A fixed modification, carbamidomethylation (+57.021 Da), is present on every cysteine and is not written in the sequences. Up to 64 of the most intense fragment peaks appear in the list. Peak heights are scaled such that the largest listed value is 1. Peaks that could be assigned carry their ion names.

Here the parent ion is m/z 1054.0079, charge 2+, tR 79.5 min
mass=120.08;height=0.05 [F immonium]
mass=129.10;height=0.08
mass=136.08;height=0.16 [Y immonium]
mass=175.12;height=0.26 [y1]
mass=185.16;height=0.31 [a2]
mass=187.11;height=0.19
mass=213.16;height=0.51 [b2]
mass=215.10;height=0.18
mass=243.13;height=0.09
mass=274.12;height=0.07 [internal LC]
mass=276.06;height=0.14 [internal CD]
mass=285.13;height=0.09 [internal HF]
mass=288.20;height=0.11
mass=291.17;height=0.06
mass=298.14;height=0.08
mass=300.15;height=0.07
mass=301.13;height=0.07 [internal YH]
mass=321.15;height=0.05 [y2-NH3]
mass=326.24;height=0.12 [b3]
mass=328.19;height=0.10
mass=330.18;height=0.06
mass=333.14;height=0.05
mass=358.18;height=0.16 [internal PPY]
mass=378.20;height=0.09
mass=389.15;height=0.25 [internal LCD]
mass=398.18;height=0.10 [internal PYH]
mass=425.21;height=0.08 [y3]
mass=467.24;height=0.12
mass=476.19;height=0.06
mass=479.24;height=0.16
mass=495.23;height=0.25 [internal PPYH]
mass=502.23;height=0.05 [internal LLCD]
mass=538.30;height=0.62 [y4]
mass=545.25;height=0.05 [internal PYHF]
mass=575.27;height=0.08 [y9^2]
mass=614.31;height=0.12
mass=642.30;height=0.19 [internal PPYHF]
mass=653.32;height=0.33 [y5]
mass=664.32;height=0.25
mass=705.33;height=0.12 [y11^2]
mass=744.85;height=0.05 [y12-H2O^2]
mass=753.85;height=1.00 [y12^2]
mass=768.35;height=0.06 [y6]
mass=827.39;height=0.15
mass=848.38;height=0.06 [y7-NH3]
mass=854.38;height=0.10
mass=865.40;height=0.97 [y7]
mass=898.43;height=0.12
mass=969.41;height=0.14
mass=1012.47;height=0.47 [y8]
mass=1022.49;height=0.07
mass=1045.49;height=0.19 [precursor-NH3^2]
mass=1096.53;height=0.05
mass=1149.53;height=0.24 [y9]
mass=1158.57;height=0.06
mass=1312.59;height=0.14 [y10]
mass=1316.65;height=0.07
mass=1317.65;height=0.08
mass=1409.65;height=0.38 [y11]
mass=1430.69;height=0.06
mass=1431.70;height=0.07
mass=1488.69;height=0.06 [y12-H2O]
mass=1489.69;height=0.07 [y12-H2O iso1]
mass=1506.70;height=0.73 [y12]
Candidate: VLLCDPPYHFPDDLSYR, 99%
Monoisotopic mass: 2105.9881 Da
Mass error: +6.3 ppm
Cleavages seen: 13 of 16
From protein: Contactin-1 (CNTN1, Q12860)
Residues: 155-171
Species: Homo sapiens
Neutral mass: 2106.001 Da
Likely also present: DVLEGYNGTIFAYGQTSSGK/2 at m/z 1054.01, with 215.10 b2; 291.17 y3; 328.19 b3; 378.20 y4; 479.24 y5; 664.32 y7; 827.39 y8; 898.43 y9; 1158.57 y11; 1316.65 y13; 1430.69 y14

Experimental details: Material from Homo sapiens was analysed. Experimental condition: clinical group: histologically normal; time: fetal; material: brain; extract: basic reversed-phase peptide fractionation; method: basic reversed-phase fractionation, LTQ Orbitrap Elite; fraction: 22. Fragmented using HCD.